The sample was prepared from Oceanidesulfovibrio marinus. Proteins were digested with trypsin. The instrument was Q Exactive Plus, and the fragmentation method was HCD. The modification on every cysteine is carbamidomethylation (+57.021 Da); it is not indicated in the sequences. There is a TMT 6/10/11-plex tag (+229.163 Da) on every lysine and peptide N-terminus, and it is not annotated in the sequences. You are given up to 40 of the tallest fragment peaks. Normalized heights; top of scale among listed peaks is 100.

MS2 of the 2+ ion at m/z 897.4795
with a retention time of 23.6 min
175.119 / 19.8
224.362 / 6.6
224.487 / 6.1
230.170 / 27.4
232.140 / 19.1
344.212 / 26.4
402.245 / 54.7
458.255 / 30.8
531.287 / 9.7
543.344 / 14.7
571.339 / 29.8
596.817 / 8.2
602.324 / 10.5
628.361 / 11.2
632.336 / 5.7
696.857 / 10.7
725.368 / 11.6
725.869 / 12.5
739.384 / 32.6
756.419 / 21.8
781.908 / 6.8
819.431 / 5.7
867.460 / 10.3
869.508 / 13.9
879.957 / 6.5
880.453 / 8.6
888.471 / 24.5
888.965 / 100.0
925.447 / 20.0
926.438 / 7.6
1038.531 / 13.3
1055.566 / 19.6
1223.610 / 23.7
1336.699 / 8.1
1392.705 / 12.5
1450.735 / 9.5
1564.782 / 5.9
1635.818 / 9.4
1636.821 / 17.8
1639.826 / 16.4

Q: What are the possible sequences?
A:
1. NNLGQLGEHAEGIGR 0.99

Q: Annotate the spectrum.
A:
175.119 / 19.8 y1
224.362 / 6.6 ?
224.487 / 6.1 ?
230.170 / 27.4 tag ion
232.140 / 19.1 y2
344.212 / 26.4 b1
402.245 / 54.7 y4
458.255 / 30.8 b2
531.287 / 9.7 y5
543.344 / 14.7 a3
571.339 / 29.8 b3
596.817 / 8.2 b9^2
602.324 / 10.5 y6
628.361 / 11.2 b4
632.336 / 5.7 b10^2
696.857 / 10.7 b11^2
725.368 / 11.6 b12^2
725.869 / 12.5 y14^2
739.384 / 32.6 y7
756.419 / 21.8 b5
781.908 / 6.8 b13^2
819.431 / 5.7 ?
867.460 / 10.3 ?
869.508 / 13.9 b6
879.957 / 6.5 ?
880.453 / 8.6 ?
888.471 / 24.5 prec-H2O^2
888.965 / 100.0 prec-NH3^2
925.447 / 20.0 y9
926.438 / 7.6 ?
1038.531 / 13.3 y10
1055.566 / 19.6 b8
1223.610 / 23.7 y12
1336.699 / 8.1 y13
1392.705 / 12.5 b11
1450.735 / 9.5 y14
1564.782 / 5.9 ?
1635.818 / 9.4 ?
1636.821 / 17.8 ?
1639.826 / 16.4 ?

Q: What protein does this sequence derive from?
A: HAMP domain-containing protein (E8L03_19785, A0ABX6NLB8), residues 535 to 549; it is shared, with other genes numbering 1.

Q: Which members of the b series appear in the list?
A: b1, b2, b3, b4, b5, b6, b8, b9, b10, b11, b12 and b13.

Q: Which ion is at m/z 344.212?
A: Peak at m/z 344.212, assigned b1: the first residue (N), charge 1+.

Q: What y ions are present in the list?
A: y1, y2, y4, y5, y6, y7, y9, y10, y12, y13 and y14.